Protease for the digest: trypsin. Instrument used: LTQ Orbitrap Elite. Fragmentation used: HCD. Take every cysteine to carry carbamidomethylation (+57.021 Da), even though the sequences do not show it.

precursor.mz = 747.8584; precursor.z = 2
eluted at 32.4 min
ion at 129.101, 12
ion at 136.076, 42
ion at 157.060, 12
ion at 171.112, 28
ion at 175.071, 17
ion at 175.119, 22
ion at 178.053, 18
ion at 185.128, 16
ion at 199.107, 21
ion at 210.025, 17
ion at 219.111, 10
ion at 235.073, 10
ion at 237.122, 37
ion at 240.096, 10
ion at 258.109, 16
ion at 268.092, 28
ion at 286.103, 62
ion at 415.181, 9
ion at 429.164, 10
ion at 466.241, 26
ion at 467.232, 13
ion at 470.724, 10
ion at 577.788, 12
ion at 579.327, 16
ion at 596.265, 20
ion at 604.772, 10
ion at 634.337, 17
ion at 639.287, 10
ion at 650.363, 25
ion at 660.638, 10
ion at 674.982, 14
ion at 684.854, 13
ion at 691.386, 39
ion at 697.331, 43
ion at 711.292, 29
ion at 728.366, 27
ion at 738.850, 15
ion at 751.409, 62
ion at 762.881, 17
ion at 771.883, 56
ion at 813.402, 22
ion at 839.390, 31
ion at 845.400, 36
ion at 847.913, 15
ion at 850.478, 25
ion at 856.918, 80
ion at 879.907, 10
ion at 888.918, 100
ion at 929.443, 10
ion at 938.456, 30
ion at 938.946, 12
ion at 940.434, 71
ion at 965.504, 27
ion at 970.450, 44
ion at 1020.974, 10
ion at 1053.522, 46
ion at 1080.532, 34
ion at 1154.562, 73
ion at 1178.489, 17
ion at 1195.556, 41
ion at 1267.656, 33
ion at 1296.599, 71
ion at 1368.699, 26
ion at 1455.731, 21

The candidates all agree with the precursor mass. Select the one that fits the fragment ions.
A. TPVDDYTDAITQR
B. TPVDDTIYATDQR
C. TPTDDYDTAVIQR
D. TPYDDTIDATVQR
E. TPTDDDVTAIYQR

E = TPTDDDVTAIYQR.

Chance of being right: 99%
Fragment ions: 136.08 -> immonium Y | 171.11 -> a(2) | 175.12 -> y(1) | 199.11 -> b(2) | 415.18 -> b(4) | 429.16 -> internal PTDD | 466.24 -> y(3) | 579.33 -> y(4) | 650.36 -> y(5) | 697.33 -> y(12)^2 | 738.85 -> prec-H2O^2 | 751.41 -> y(6) | 850.48 -> y(7) | 965.50 -> y(8) | 1080.53 -> y(9) | 1195.56 -> y(10) | 1296.60 -> y(11)